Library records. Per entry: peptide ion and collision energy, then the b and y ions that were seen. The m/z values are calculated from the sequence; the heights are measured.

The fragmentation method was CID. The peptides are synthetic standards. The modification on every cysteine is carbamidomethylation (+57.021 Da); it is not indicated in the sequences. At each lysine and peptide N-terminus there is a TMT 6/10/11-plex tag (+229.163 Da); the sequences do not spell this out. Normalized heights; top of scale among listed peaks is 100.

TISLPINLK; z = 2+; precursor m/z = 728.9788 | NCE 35
813.540 100 (y5)
644.418 46 (b4)
531.334 42 (b3)
376.276 26 (y1)
1013.656 25 (y7)
603.403 17 (y3)
926.624 15 (y6)
489.360 14 (y2)
444.302 13 (b2)
1081.682 13 (b8)
331.218 12 (b1)
1126.740 11 (y8)
968.598 8 (b7)
854.555 7 (b6)
507.331 5 (y7^2+)
716.487 4 (y4)
407.273 2 (y5^2+)
563.873 2 (y8^2+)
741.471 2 (b5)
358.747 1 (y4^2+)

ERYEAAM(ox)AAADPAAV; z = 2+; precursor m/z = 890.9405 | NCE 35
712.838 100 (b11^2+)
832.387 15 (y9)
796.882 10 (b13^2+)
1424.668 9 (b11)
357.213 4 (y4)
619.805 3 (b9^2+)
655.324 3 (b10^2+)
761.364 2 (b12^2+)
807.420 2 (b4)
949.494 2 (b6)
1309.641 2 (b10)
548.768 1 (b7^2+)
584.287 1 (b8^2+)
1096.529 1 (b7)
1238.604 1 (b9)

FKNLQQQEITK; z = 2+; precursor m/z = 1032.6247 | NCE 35
1474.842 100 (b8)
477.323 84 (y2)
1587.926 82 (b9)
590.407 70 (y3)
737.925 63 (b8^2+)
1089.682 59 (b5)
1688.974 56 (b10)
376.276 52 (y1)
848.539 52 (b3)
1217.741 50 (b6)
961.624 48 (b4)
1330.753 48 (y9)
734.497 42 (b2)
844.509 42 (y10^2+)
844.990 38 (b10^2+)
719.450 37 (y4)
1345.799 37 (b7)
1103.626 35 (y7)
847.509 34 (y5)
1216.710 34 (y8)
975.567 33 (y6)
1688.011 27 (y10)
794.467 23 (b9^2+)
673.403 21 (b7^2+)
377.239 6 (b1)
545.345 6 (b5^2+)
609.374 5 (b6^2+)

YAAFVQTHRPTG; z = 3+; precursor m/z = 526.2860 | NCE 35
682.376 100 (b4)
668.347 56 (y6)
567.300 53 (y5)
652.359 34 (b9^2+)
430.241 33 (y4)
796.406 33 (y7)
781.445 32 (b5)
535.308 31 (b3)
574.309 17 (b8^2+)
448.241 16 (y8^2+)
334.677 13 (y6^2+)
284.154 11 (y5^2+)
895.474 11 (y8)
909.503 10 (b6)
274.140 9 (y3)
464.271 7 (b2)
557.294 6 (y10^2+)
398.707 5 (y7^2+)
1010.551 5 (b7)
700.885 4 (b10^2+)
393.234 3 (b1)
592.812 3 (y11^2+)
521.775 2 (y9^2+)

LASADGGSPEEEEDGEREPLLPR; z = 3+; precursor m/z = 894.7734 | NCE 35
998.466 100 (y18^2+)
533.804 63 (y9^2+)
687.387 59 (b5)
595.393 41 (y5)
1170.533 23 (y22^2+)
1616.713 20 (b14)
1206.074 19 (b21^2+)
784.881 17 (y13^2+)
1135.014 16 (y21^2+)
440.772 13 (y7^2+)
720.360 13 (y12^2+)
1044.464 13 (b18^2+)
1149.532 13 (b20^2+)
655.839 12 (y11^2+)
591.317 11 (y10^2+)
343.254 10 (b1)
1066.600 10 (y9)
1055.980 8 (y19^2+)
1254.601 8 (b22^2+)
414.291 7 (b2)
501.323 7 (b3)
724.435 7 (y6)
979.943 7 (b17^2+)
1114.558 7 (b10)
801.430 6 (b7)
572.361 5 (b4)
880.536 4 (y7)
941.445 4 (y16^2+)
1091.498 4 (y20^2+)
1243.600 4 (b11)
1372.643 4 (b12)
272.172 3 (y2)
744.409 3 (b6)
1501.686 3 (b13)
385.256 2 (y3)
888.462 2 (b8)
1092.990 2 (b19^2+)
1802.777 2 (b16)
498.340 1 (y4)
969.956 1 (y17^2+)

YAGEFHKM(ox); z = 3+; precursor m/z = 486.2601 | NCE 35
404.223 100 (y4^2+)
650.335 83 (b4)
797.403 33 (b5)
330.689 30 (y3^2+)
467.735 27 (b6^2+)
523.311 27 (y2)
468.744 20 (y5^2+)
646.364 10 (b7^2+)
166.053 3 (y1)
532.773 3 (y7^2+)
660.370 3 (y3)

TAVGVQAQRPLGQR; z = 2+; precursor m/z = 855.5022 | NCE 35
570.336 100 (y5)
768.446 79 (b13^2+)
1140.669 61 (b9)
1535.885 61 (b13)
501.323 41 (b3)
785.472 38 (b6)
402.255 34 (b2)
657.413 31 (b5)
558.345 28 (b4)
690.397 25 (y13^2+)
1053.591 21 (y9)
984.568 20 (b8)
331.218 18 (b1)
473.283 11 (y4)
925.533 11 (y8)
1209.681 11 (y11)
605.344 10 (y11^2+)
654.878 10 (y12^2+)
704.417 8 (b12^2+)
1407.827 8 (b12)
303.178 7 (y2)
675.906 7 (b11^2+)
726.437 7 (y6)
1152.660 7 (y10)
360.199 6 (y3)
856.509 6 (b7)
1350.806 6 (b11)
1379.787 6 (y13)
1308.750 4 (y12)
576.833 3 (y10^2+)
619.364 3 (b10^2+)
527.299 1 (y9^2+)

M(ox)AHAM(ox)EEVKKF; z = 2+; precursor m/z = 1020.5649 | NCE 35
979.670 100 (y4)
938.025 22 (b10^2+)
880.602 14 (y3)
1108.713 10 (y5)
523.344 8 (y2)
585.302 8 (b3)
832.466 8 (y10^2+)
1384.791 7 (y7)
932.417 6 (b6)
1160.528 6 (b8)
1237.756 6 (y6)
1455.828 6 (y8)
1592.887 6 (y9)
656.339 5 (b4)
1663.924 4 (y10)
377.206 3 (b1)
728.418 3 (y8^2+)
759.396 3 (b9^2+)
796.947 3 (y9^2+)
803.374 3 (b5)
1061.459 3 (b7)
1517.786 3 (b9)
448.243 2 (b2)

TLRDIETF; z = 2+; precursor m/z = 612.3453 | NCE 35
358.219 100 (b4^2+)
479.282 87 (b6^2+)
529.806 47 (b7^2+)
957.557 13 (b6)
267.134 12 (y2)
715.430 11 (b4)
414.761 10 (b5^2+)
444.302 9 (b2)
893.473 7 (y7)
331.218 5 (b1)
828.514 4 (b5)
509.261 3 (y4)
600.403 3 (b3)
780.389 3 (y6)
1058.604 3 (b7)
390.698 1 (y6^2+)
447.240 1 (y7^2+)

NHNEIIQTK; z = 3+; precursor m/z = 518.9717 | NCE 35
419.224 100 (b5^2+)
475.766 76 (b6^2+)
362.682 47 (b4^2+)
605.382 45 (y3)
477.323 41 (y2)
539.796 37 (b7^2+)
376.276 22 (y1)
718.466 18 (y4)
590.320 15 (b8^2+)
606.351 13 (y8^2+)
837.442 11 (b5)
359.737 6 (y4^2+)
481.272 6 (b2)
950.526 6 (b6)
298.161 4 (b3^2+)
303.195 4 (y3^2+)
480.800 4 (y6^2+)
724.358 4 (b4)
416.279 3 (y5^2+)
831.550 3 (y5)
239.165 1 (y2^2+)
344.213 1 (b1)

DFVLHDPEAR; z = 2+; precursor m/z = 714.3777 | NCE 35
956.504 100 (b6)
472.251 86 (y4)
246.156 18 (y2)
704.418 10 (b4)
591.334 9 (b3)
1182.599 6 (b8)
345.197 4 (b1)
841.477 4 (b5)
492.266 3 (b2)
837.421 3 (y7)
1083.558 3 (y9)
627.322 2 (b9^2+)
936.490 2 (y8)
1253.636 2 (b9)
587.278 1 (y5)
724.337 1 (y6)